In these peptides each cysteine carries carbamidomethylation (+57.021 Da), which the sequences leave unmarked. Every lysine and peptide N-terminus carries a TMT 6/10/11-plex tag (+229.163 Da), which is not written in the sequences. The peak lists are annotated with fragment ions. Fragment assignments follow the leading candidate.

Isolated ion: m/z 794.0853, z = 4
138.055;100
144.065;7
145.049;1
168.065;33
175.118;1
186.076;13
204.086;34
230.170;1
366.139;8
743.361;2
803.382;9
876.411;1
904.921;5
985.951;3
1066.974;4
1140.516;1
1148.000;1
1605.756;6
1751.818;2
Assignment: unknown

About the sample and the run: This sample is of Bos taurus origin. Sample details: strain: Holstein; material: blood plasma. enzyme=trypsin. Recorded on Q Exactive Plus.